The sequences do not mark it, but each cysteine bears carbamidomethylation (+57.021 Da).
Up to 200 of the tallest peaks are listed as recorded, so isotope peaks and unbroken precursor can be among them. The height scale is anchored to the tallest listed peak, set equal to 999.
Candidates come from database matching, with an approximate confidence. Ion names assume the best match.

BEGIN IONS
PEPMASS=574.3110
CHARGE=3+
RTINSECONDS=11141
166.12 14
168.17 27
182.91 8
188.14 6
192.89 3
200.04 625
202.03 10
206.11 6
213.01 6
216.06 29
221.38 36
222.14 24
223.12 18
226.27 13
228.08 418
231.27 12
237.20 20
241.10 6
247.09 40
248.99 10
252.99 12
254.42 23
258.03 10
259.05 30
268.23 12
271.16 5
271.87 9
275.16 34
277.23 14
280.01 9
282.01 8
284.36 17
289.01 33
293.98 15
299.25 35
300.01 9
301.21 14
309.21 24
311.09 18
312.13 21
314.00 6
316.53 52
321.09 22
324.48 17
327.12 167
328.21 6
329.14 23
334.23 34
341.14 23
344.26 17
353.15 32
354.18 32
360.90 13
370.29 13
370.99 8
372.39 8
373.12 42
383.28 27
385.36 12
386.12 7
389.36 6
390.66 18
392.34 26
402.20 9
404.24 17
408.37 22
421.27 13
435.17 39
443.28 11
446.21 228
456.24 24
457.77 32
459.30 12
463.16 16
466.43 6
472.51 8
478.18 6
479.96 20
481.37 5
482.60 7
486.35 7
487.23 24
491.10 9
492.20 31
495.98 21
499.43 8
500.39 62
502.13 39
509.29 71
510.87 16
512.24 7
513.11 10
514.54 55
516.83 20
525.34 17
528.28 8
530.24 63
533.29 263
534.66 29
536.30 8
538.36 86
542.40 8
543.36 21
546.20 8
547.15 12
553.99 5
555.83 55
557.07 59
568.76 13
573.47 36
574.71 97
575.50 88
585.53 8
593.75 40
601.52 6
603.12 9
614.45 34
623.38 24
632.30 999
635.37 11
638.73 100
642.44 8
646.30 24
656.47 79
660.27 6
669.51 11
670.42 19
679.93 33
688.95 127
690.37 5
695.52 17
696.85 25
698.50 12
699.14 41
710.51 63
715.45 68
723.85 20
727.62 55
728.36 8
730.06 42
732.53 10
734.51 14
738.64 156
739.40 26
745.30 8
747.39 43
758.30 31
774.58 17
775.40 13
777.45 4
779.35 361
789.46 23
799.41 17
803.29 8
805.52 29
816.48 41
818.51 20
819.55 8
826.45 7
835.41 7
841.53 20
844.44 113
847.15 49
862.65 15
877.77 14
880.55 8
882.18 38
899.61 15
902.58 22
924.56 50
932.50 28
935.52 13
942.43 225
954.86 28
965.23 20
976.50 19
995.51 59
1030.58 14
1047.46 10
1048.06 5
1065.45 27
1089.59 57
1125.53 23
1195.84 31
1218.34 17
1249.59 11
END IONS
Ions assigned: 632.30 is y6, 200.04 is a2, 228.08 is b2, 779.35 is y7, 533.29 is y5, 446.21 is y4, 942.43 is b9, 327.12 is b3, 688.95 is y13-H2O^2, 638.73 is b12^2, 1089.59 is b10, 747.39 is y14^2, 299.25 is a3, 259.05 is y2-NH3, 1065.45 is y10, 456.24 is b4, 543.36 is b5, 841.53 is b8
Best candidate: NIVESLANTFVSGLEK (0.99)
Calculated mass: 1719.9043 Da; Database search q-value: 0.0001; Order taken from the database: N1-I2, A7-N8, G13-K16

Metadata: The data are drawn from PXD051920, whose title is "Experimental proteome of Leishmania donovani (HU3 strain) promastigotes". Organism of origin: Leishmania donovani. Mid-log promastigotes lysed in SDS/urea buffer; S-Trap trypsin digestion or short-run SDS-PAGE in-gel digestion with trypsin or chymotrypsin; C18 desalting; nanoLC (180 min gradient, C18) on LTQ-Orbitrap Velos Pro, top-20 DDA with dynamic exclusion. Sample details: strain: HU3; material: promastigote cells; time: mid-logarithmic growth phase; medium: RPMI with 10% fetal bovine serum and hemin. Digestion: trypsin. Instrument | LTQ Orbitrap Velos. Low-resolution MS/MS; allow 0.5 m/z on fragment masses.